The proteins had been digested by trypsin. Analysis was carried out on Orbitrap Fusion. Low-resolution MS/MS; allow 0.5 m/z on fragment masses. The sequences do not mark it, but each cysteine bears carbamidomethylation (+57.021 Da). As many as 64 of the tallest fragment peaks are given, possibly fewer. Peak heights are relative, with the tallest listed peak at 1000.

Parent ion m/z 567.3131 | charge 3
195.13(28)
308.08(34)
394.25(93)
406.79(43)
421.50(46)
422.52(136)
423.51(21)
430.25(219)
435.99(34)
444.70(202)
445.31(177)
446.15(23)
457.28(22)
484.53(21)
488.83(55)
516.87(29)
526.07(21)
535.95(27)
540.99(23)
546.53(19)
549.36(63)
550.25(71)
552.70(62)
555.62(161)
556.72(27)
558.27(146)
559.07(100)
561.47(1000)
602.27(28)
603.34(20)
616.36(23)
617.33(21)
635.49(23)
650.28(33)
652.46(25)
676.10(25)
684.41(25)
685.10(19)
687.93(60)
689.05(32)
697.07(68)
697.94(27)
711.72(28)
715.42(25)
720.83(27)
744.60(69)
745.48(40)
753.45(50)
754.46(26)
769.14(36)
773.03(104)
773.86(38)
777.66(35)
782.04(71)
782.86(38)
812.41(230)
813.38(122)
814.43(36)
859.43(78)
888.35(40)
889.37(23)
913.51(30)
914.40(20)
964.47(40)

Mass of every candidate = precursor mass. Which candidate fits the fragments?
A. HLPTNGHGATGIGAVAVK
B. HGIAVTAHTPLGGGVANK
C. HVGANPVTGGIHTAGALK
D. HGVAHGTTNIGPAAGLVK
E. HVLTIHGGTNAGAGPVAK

B
Series b and y, matched ions: 4 for A, 22 for B, 7 for C, 6 for D and 3 for E.

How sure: very high, 99%
Labelled peaks:
mz,ion
812.41,y9
444.70,b9++
813.38,y9 iso1
773.03,y17-H2O++
394.25,b8++
782.04,y17++
697.07,y15++
753.45,y16++
406.79,y9++
888.35,b9
308.08,b3
650.28,b7
913.51,y10
602.27,y7
195.13,b2
715.42,y8
635.49,b14++
889.37,b9 iso1
914.40,y10 iso1